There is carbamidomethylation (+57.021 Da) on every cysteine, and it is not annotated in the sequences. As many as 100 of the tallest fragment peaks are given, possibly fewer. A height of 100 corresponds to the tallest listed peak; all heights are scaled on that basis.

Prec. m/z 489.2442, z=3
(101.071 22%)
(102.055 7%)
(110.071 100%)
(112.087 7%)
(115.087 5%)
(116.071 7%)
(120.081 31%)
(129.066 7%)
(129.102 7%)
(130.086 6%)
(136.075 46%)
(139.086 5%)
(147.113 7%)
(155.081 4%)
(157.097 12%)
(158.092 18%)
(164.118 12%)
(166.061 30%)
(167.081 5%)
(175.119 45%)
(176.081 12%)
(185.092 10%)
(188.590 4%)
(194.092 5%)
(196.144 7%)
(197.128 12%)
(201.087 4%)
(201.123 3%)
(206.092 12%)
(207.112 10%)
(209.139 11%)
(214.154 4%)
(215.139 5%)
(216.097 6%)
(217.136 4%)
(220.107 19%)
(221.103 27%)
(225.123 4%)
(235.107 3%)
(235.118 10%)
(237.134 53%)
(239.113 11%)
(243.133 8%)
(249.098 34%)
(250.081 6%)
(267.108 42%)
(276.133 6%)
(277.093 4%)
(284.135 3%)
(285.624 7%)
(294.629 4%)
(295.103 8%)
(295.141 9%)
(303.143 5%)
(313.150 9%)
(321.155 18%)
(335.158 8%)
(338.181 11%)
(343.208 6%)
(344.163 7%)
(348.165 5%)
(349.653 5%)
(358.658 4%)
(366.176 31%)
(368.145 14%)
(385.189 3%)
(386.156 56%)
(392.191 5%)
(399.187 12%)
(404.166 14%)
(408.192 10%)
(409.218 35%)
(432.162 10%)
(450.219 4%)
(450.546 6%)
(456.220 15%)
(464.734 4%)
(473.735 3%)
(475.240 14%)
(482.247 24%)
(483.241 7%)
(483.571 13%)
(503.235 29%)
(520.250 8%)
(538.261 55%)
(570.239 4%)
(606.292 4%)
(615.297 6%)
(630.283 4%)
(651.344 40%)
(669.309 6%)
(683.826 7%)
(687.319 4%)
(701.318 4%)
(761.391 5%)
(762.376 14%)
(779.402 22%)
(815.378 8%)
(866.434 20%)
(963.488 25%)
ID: VHEHPSQIEAYR
How sure: very high
Not ruled out: -
Modified residues: none | Molecular formula: C64H96N20O20 | Bonds covered: 11 of 11 | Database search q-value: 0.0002 | Protein match: Bm8701 (Bm8701, A0A0H5S1Y9) | Species: Brugia malayi | Measured neutral mass: 1464.711 Da
Fragment matches: 175.119 -> y1; 338.181 -> y2; 409.218 -> y3; 538.261 -> y4; 651.344 -> y5; 779.402 -> y6; 866.434 -> y7; 963.488 -> y8; 482.247 -> y8^2+; 615.297 -> y10^2+; 683.826 -> y11^2+; 237.134 -> b2; 366.176 -> b3; 503.235 -> b4; 687.319 -> b6; 344.163 -> b6^2+; 815.378 -> b7; 408.192 -> b7^2+; 464.734 -> b8^2+; 158.092 -> y1-NH3; 321.155 -> y2-NH3; 392.191 -> y3-NH3; 520.250 -> y4-H2O; 761.391 -> y6-H2O; 762.376 -> y6-NH3; 473.735 -> y8-NH3^2+; 606.292 -> y10-H2O^2+; 348.165 -> b3-H2O; 669.309 -> b6-H2O; 335.158 -> b6-H2O^2+; 399.187 -> b7-H2O^2+; 456.220 -> b8-NH3^2+; 209.139 -> a2; 475.240 -> a4; 483.241 -> precursor-H2O^3+; 483.571 -> precursor-NH3^3+; 157.097 -> internal PS-CO; 167.081 -> internal PS-H2O; 185.092 -> internal PS; 201.087 -> internal EA; 207.112 -> internal AY-CO; 215.139 -> internal IE-CO; 216.097 -> internal SQ; 225.123 -> internal IE-H2O; 235.107 -> internal AY; 235.118 -> internal HP; 239.113 -> internal HE-CO; 243.133 -> internal IE; 249.098 -> internal HE-H2O; 267.108 -> internal HE; 295.141 -> internal PSQ-H2O; 313.150 -> internal PSQ; 386.156 -> internal HEH-H2O; 404.166 -> internal HEH; 101.071 -> Q immonium; 102.055 -> E immonium; 110.071 -> H immonium; 112.087 -> R-NH3 immonium; 136.075 -> Y immonium

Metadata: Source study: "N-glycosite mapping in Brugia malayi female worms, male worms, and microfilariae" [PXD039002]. The analysed material came from Brugia malayi. Sample conditions: material: microfilariae; time: microfilariae; treatment: PNGase F deglycosylation in 18O water; extract: total tryptic peptides (no enrichment). The peptides result from digestion with trypsin. Precursors were fragmented using HCD; instrument: Q Exactive.